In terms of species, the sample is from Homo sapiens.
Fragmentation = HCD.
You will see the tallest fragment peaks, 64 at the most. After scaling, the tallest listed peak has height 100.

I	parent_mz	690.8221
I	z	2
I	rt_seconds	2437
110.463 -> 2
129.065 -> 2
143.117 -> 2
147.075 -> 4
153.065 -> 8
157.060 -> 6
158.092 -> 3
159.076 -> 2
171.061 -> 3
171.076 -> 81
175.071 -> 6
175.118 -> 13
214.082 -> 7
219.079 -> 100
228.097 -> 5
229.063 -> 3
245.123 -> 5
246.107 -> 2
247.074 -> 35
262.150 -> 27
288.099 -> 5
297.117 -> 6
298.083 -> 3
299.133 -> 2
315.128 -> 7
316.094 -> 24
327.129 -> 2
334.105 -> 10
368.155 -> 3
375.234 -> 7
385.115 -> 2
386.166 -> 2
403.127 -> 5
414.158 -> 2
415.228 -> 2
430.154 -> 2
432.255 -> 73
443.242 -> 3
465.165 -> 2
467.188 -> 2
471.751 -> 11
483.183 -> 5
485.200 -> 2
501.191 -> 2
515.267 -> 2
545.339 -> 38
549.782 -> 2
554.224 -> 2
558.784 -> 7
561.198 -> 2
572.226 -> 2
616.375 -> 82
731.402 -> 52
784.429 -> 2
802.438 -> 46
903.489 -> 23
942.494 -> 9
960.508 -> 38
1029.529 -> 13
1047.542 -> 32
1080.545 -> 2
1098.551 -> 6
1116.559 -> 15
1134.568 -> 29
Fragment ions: y1 +R 175.118, y2 +S 262.150, y3 +L 375.234, y4 +G 432.255, y5 +L 545.339, y6 +A 616.375, y7 +D 731.402, y8 +A 802.438, y9 +T 903.489, y10 +G 960.508, y11 +S 1047.542, y12 +S 1134.568, b2 +N(deam)M 247.074, b3 +S 334.105, y1-NH3 158.092, y2-NH3 245.123, y4-NH3 415.228, y8-H2O 784.429, y9-H2O^2+ 443.242, y10-H2O 942.494, y10-H2O^2+ 471.751, y11-H2O 1029.529, y11-H2O^2+ 515.267, y12-H2O 1116.559, y12-H2O^2+ 558.784, b2-H2O 229.063, b3-H2O 316.094, b4-H2O 403.127, b6-H2O 561.198, a2 219.079, int(SS-CO) 147.075, int(SS-H2O) 157.060, int(GT) 159.076, int(SS) 175.071, int(SGT-H2O) 228.097, int(SGT) 246.107
Proposed sequence: N(deam)MSSGTADALGLSR
ID confidence: almost certain, 99%
Modified residues: deamidation on N1
Chemical formula: C54H93N17O23S
Precursor mass error: -3.9 ppm
Matched intensity: 82%
Backbone bonds with an ion: 12 of 13
From protein: PRKCA-binding protein (PICK1, Q9NRD5)
Location: 128-141
Species: Homo sapiens
Residues whose order the peaks leave open: N1-M2